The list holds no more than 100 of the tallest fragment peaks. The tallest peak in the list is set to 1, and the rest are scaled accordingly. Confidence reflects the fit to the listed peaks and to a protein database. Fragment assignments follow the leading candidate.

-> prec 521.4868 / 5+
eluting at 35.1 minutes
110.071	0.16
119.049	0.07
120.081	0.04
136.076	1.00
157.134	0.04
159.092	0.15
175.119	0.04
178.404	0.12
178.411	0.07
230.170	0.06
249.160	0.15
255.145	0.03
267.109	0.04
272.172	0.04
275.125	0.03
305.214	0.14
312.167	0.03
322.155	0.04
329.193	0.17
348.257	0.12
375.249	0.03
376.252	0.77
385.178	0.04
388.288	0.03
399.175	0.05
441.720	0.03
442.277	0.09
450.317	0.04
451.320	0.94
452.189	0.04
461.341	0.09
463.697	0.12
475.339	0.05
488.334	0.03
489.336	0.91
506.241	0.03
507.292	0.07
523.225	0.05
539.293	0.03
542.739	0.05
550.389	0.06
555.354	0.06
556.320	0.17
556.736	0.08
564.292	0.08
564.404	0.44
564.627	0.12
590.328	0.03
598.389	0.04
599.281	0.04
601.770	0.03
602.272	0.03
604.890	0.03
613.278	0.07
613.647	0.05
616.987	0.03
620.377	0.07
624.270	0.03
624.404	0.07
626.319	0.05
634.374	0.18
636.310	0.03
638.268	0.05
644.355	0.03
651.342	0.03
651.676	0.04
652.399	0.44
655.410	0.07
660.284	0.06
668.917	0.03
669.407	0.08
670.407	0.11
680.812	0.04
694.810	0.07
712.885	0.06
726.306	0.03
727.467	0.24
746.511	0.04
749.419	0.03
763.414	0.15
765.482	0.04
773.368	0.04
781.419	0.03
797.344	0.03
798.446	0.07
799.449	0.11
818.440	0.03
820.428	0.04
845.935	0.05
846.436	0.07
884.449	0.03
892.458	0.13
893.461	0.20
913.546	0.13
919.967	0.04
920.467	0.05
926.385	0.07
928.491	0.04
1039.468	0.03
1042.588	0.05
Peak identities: [(451.320, "y1"), (564.404, "y2"), (727.467, "y3"), (913.546, "y4"), (1042.588, "y5"), (590.328, "y6++"), (884.449, "y11++"), (919.967, "y12++"), (613.647, "y12+++"), (651.342, "y13+++"), (376.252, "b1"), (489.336, "b2"), (652.399, "b3"), (765.482, "b4"), (644.355, "b9++"), (712.885, "b10++"), (781.419, "b11++"), (845.935, "b12++"), (564.292, "b12+++"), (626.319, "b13+++"), (348.257, "a1"), (461.341, "a2"), (624.404, "a3"), (267.109, "internal HE"), (275.125, "internal HH"), (452.189, "internal AENH"), (110.071, "Imm-H"), (136.076, "Imm-Y"), (159.092, "Imm-W"), (305.214, "intact tag"), (564.627, "b12+++ M+1"), (651.676, "y13+++ M+1"), (846.436, "b12++ M+1"), (920.467, "y12++ M+1")]
ID: [TMTpro]-ALYLAENHAHHEWYLK[TMTpro] 99%
Modifications: a TMTpro tag on the N-terminus and a TMTpro tag on K16 | Elemental formula: C110[13C]14H181N27[15N]4O30 | Calculated mass: 2602.3942 Da | Cleavages seen: 12 of 15 | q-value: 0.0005 | Source protein: Vacuolar protein sorting-associated protein 11 homolog (VPS11, Q9H270) | Protein positions: 502-517 | Protein's organism: Homo sapiens | Peptide ends: one end was not made by the enzyme | Stretches of unproven order: E6-A9

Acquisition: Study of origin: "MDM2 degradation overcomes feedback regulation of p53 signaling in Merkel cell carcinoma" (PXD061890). The sample analysed here came from Homo sapiens. The protease here was trypsin. Fragment spectra were generated by HCD and measured on Orbitrap Fusion Lumos.